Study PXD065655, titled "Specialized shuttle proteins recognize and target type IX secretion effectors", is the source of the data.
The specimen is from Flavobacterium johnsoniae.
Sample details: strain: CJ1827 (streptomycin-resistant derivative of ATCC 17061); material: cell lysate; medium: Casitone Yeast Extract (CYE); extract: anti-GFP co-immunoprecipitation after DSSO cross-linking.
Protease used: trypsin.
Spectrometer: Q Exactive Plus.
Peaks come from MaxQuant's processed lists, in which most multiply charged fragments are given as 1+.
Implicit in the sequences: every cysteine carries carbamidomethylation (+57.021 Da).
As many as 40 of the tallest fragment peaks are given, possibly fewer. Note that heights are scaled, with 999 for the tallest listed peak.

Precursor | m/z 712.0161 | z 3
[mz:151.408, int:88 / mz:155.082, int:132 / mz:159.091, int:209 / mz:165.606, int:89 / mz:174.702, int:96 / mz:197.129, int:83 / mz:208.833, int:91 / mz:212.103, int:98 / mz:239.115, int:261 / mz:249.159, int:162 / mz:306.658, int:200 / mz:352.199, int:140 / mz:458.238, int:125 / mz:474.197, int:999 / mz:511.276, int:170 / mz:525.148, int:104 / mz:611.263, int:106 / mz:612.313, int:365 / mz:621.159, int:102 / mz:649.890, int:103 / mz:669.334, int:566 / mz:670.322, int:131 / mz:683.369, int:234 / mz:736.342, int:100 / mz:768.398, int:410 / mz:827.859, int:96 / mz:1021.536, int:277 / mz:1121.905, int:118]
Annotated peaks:
y7: 669.334
y8: 768.398
y6: 612.313
y11: 1021.536
immonium W: 159.091
y6++: 306.658
y11++: 511.276
a2: 249.159
int PG: 155.082
y4: 458.238
b6-NH3: 736.342
int GPG: 212.103
Peptide: YIQQGYSSWPGVVGPGPADR [probable]
Chemical formula: C97H140N26O29 | Theoretical neutral mass: 2133.0280 Da | Intensity explained: 50% | Protein: Iron complex outermembrane recepter protein (SAMN05444388_104265, A0A1M5MQV2) | Position in protein: 390-409 | Neutral mass: 2133.026 Da